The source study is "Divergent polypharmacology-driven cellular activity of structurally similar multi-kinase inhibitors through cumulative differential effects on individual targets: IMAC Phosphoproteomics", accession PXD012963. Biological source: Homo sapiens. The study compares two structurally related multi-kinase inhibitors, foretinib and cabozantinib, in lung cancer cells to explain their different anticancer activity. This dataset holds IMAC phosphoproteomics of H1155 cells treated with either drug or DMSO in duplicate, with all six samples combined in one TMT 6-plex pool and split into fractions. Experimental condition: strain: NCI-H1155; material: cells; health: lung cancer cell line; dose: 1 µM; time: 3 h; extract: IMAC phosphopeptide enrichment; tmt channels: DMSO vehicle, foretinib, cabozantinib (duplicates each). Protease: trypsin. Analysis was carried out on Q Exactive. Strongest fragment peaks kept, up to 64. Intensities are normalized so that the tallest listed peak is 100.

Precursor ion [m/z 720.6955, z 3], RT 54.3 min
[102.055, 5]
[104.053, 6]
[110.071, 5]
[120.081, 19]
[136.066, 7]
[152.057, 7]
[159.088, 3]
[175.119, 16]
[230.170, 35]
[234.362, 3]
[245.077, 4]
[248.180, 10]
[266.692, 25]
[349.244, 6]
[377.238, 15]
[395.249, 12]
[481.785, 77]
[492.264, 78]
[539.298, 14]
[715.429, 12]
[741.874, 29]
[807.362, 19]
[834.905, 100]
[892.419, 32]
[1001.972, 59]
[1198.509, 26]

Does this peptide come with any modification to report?
Yes, the peptide carries a TMT 6/10/11-plex tag on the N-terminus, deamidation on N2 and a TMT 6/10/11-plex tag on K13.

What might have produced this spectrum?
1. (tmt)-FN(deam)ADEFEDMVAEK(tmt)R (99%)

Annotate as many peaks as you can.
102.055 -> immonium E, 104.053 -> immonium M, 120.081 -> immonium F, 175.119 -> y1, 230.170 -> whole tag, 245.077 -> int DE, 266.692 -> y2 2+, 349.244 -> a1, 377.238 -> b1, 481.785 -> y6 2+, 492.264 -> b2, 539.298 -> y7 2+, 715.429 -> y4-NH3, 741.874 -> y10 2+, 807.362 -> b5, 834.905 -> y12 2+, 892.419 -> y13 2+, 1198.509 -> b8

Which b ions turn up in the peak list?
b1, b2, b5 and b8.

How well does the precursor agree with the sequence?
The m/z calculates to 720.6943, so the error is +1.7 ppm.